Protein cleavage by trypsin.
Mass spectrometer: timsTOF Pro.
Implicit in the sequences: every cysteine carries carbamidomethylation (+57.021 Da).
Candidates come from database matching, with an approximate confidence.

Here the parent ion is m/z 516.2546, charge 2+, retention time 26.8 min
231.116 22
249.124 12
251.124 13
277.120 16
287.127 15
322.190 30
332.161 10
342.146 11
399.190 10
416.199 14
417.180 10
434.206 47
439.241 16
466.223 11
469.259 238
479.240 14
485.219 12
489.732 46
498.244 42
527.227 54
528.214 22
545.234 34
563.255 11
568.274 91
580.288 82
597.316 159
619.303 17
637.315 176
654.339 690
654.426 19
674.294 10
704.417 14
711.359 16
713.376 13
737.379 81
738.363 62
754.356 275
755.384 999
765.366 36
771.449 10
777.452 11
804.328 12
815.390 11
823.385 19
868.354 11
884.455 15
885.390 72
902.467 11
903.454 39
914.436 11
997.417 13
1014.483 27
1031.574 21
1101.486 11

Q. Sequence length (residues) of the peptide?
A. It has 8 residues.

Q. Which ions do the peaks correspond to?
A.
322.190,y2
469.259,y3
597.316,y4
654.339,y5
755.384,y6
902.467,y7
277.120,b2
563.255,b5
580.288,y4-NH3
637.315,y5-NH3
737.379,y6-H2O
738.363,y6-NH3
884.455,y7-H2O
417.180,b4-H2O
545.234,b5-H2O
249.124,a2
434.206,internal-FTGQ

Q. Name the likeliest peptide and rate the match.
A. EFTGQFFR (prob. 99%)

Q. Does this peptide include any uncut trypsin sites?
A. None present.